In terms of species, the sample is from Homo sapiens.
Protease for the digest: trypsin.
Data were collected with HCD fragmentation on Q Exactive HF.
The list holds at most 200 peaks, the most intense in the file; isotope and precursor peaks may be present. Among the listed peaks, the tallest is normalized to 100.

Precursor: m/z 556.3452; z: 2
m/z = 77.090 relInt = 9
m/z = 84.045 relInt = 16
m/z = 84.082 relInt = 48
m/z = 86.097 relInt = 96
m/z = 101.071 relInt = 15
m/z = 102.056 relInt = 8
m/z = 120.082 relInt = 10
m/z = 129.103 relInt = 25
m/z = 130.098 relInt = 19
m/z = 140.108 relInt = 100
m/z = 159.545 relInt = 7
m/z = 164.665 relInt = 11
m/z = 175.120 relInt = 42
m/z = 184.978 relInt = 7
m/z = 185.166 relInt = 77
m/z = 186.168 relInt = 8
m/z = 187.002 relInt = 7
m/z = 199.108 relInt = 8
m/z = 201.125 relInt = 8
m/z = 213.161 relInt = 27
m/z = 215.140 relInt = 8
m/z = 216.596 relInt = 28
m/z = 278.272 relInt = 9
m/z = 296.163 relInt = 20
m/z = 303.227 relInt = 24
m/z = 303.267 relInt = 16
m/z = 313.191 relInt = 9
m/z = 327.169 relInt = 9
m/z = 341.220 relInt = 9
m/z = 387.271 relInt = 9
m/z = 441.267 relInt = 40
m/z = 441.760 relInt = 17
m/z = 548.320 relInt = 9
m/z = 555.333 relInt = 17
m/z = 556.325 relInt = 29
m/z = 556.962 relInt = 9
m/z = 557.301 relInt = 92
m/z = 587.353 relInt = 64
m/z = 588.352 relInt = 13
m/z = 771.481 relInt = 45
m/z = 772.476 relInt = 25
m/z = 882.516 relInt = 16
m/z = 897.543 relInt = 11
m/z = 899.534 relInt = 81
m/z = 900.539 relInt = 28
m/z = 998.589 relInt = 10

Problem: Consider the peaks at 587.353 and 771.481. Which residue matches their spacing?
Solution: The interval measures 184.128 and matches lysine (K) with propionylation, residue mass 184.121.

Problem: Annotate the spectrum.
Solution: 84.045 Imm-E-H2O | 86.097 Imm-L/I | 101.071 Imm-Q | 102.056 Imm-E | 175.120 y1 | 185.166 a2 | 186.168 a2 isotope | 213.161 b2 | 313.191 int. QK[Propionyl] | 341.220 b3 | 387.271 y3 | 441.267 y7-H2O^2 | 441.760 y7-NH3^2 | 587.353 y5 | 588.352 y5 isotope | 771.481 y6 | 882.516 y7-NH3 | 899.534 y7 | 900.539 y7 isotope

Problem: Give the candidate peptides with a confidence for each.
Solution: LVQK[Propionyl]AELVR
Estimated confidence: 90%
Could also be: nothing close

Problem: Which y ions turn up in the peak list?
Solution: y1, y3, y5, y6 and y7.

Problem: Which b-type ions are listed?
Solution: b2 and b3.

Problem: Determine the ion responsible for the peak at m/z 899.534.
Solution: m/z 899.534: y7, the last 7 residues (QKAELVR), charge 1+.